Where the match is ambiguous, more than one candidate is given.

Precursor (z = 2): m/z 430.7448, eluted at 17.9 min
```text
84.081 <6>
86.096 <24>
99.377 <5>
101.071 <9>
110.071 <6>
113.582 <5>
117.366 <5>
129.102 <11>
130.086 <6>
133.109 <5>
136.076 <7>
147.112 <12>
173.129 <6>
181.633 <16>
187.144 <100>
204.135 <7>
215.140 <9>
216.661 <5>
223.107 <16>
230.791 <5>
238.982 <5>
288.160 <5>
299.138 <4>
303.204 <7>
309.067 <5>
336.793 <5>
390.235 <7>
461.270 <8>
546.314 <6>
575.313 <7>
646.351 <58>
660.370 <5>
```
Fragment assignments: 147.112: y1; 303.204: y3; 390.235: y4; 461.270: y5; 575.313: y6; 288.160: y6++; 646.351: y7; 215.140: b2; 129.102: y1-H2O; 130.086: y1-NH3; 187.144: a2; 84.081: immonium K-NH3; 86.096: immonium L/I
Potential peptides: {"TIANASGVK": "very strong"}
Modifications: none | Error: -1.5 ppm | Share of listed intensity explained: 67% | Cleavages seen: 6 of 8 | Neutral mass: 859.475 Da | Cleavage: one end was not made by the enzyme

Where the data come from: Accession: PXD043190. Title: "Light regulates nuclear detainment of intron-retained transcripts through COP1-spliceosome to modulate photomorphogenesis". Source organism: Arabidopsis thaliana. Protease used: trypsin. Fragmentation by HCD; spectra measured on Orbitrap Fusion.